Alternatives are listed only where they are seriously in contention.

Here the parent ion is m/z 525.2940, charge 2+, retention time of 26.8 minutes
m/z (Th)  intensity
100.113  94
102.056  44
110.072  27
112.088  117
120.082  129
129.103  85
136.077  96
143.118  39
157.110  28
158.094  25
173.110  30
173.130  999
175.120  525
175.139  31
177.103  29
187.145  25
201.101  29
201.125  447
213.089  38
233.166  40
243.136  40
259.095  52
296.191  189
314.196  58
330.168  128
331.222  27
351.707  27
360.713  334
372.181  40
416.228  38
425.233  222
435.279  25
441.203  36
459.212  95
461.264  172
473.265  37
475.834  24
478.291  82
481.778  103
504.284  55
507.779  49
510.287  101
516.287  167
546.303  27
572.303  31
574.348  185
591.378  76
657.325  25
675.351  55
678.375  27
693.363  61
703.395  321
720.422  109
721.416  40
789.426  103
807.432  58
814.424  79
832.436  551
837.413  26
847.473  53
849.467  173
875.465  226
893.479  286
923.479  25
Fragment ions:
175.120  y1
331.222  y2
478.291  y3
591.378  y4
296.191  y4++
720.422  y5
360.713  y5++
849.467  y6
425.233  y6++
481.778  y7++
201.125  b2
330.168  b3
459.212  b4
572.303  b5
875.465  b7
157.110  y1-H2O
158.094  y1-NH3
314.196  y2-NH3
461.264  y3-NH3
574.348  y4-NH3
703.395  y5-NH3
351.707  y5-H2O++
832.436  y6-NH3
416.228  y6-H2O++
473.265  y7-NH3++
441.203  b4-H2O
173.130  a2
847.473  a7
516.287  prec-H2O++
243.136  internal LE
259.095  internal EE
372.181  internal LEE
546.303  internal ELFR
102.056  imm. E
112.088  imm. R-NH3
120.082  imm. F
Putative peptide: SLEELFRR (confidence 99%)
Calculated monoisotopic mass: 1048.5665 Da | Precursor mass error: +6.6 ppm | Intensity explained: 79% | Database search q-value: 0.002 | Protein match: D-3-phosphoglycerate dehydrogenase (SAMN02745219_03140, A0A1M6LFM6) | Protein positions: 188-195 | Neutral mass: 1048.573 Da | Specificity: one end was not made by the enzyme

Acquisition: Derived from Desulfofundulus sp. TPOSR. The study asks which enzymes a newly isolated thermophilic sulfate reducer uses to oxidise methanol, since its methyl transferase operon is incomplete. Cells were grown with sulfate and methanol, ethanol or lactate as electron donor, in medium with or without cobalt and vitamin B12, and whole-cell proteomes were compared by label-free quantification. Recorded for this sample: strain: TPOSR (DSM 110707); genome: GCF_011393055.1; material: cells; treatment: methanol (20 mM) as electron donor; time: mid-exponential phase. Proteins were subjected to digestion with trypsin. Acquisition: HCD on Orbitrap Exploris 480.